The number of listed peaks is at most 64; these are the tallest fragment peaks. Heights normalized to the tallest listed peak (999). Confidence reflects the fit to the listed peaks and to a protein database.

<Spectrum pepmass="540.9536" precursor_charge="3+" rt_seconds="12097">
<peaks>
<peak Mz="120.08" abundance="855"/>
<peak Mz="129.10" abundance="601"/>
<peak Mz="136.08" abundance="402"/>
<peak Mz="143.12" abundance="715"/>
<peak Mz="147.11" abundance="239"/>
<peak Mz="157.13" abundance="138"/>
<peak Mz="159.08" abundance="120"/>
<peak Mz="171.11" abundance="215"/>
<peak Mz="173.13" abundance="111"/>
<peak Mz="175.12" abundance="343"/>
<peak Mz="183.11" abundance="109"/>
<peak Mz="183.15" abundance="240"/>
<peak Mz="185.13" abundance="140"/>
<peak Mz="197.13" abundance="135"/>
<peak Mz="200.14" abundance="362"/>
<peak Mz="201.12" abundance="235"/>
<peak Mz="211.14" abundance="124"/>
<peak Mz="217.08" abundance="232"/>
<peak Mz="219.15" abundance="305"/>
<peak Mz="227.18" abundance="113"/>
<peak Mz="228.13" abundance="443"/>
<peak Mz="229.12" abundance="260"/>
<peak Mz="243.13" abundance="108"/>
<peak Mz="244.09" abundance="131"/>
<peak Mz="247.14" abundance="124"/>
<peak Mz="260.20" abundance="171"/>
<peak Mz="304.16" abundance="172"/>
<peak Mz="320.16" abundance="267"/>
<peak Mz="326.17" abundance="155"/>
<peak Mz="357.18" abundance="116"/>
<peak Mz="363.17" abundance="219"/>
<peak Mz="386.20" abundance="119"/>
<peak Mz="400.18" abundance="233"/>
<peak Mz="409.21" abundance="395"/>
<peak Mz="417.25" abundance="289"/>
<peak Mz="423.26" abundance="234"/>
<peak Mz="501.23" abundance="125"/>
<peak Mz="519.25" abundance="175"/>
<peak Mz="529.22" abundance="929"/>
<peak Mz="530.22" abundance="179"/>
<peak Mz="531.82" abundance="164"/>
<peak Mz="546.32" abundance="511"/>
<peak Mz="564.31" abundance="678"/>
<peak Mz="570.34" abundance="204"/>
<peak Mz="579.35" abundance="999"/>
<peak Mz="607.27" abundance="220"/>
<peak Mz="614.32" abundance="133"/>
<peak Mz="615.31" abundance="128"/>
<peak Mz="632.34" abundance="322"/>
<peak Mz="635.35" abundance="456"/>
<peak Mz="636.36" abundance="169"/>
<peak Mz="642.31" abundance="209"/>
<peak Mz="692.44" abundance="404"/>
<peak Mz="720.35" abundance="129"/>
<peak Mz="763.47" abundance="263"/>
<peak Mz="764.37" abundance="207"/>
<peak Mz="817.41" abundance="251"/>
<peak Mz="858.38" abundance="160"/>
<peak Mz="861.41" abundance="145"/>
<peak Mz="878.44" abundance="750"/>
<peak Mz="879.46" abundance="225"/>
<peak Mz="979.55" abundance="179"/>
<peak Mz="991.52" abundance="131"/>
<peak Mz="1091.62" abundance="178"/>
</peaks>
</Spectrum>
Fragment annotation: 147.11 y1+ +K, 260.20 y2+ +L, 423.26 y3+ +Y, 579.35 y5+ +GV, 692.44 y6+ +I, 763.47 y7+ +A, 979.55 y9+ +TD, 228.13 b2+ +[Carbamidomethyl]-VA, 400.18 b4+ +GD, 529.22 b5+ +E, 642.31 b6+ +I, 858.38 b8+ +TD, 129.10 a1+, 200.14 a2+, 501.23 a5+, 244.09 AGD internal, 320.16 GVY internal, 357.18 DAIG internal, 136.08 Y immonium
Putative IDs:
1. [Carbamidomethyl]-VAGDEITDAIGVYLK, probability 65%
2. something else, probability 35%

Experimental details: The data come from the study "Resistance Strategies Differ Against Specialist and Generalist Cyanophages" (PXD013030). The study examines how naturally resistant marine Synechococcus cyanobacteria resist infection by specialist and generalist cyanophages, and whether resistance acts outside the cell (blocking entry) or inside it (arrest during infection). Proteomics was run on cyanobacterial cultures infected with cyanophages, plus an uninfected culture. Experimental condition: organism: Synechococcus; treatment: cyanophage infection. The protease used was trypsin. Instrument: Q Exactive (fragmentation by HCD).